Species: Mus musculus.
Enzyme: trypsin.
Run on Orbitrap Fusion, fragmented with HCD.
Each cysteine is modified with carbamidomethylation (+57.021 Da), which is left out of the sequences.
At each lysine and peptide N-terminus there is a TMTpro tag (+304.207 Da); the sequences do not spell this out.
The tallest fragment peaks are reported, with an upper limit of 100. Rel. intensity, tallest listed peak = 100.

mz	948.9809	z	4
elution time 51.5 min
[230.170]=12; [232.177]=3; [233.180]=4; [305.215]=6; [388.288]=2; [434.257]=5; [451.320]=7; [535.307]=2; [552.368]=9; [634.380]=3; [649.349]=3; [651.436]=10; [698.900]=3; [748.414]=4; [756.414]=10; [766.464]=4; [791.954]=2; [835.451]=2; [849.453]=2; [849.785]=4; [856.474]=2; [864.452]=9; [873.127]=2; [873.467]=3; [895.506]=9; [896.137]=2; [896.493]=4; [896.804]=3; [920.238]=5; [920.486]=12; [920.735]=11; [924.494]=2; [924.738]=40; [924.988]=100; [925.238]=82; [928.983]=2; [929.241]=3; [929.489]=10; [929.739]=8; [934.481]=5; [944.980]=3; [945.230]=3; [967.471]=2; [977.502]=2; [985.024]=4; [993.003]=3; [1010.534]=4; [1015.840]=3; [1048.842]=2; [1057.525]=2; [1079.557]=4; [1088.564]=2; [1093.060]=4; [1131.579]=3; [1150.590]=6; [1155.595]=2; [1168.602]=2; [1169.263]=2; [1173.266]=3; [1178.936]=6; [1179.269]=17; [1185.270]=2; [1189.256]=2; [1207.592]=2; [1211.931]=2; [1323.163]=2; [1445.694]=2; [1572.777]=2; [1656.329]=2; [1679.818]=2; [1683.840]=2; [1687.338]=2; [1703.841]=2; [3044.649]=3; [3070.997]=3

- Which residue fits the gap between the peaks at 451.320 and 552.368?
  With a residue mass of 101.048, threonine (T) matches the gap of 101.048.

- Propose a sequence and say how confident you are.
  {"ETNVSKEDTDQEEKAS(+79.97)NEDVTK": "99%"}

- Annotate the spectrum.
  y1: 451.320
y2: 552.368
y3: 651.436
y4: 766.464
y5: 895.506
y18 3+: 1015.840
b1: 434.257
b2: 535.307
b3: 649.349
b4: 748.414
b5: 835.451
b6 2+: 634.380
b7 2+: 698.900
b8 2+: 756.414
b10 2+: 864.452
b12 2+: 993.003
b13 2+: 1057.525
b14 3+: 849.453
b15 3+: 873.127
precursor-H3PO4 4+: 924.494
intact tag: 305.215
b14 3+ M+1: 849.785
b15 3+ M+1: 873.467

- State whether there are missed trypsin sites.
  The enzyme failed to cut after K6 and K14, giving a count of 2.

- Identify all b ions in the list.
  b1, b2, b3, b4, b5, b6, b7, b8, b10, b12, b13, b14 and b15.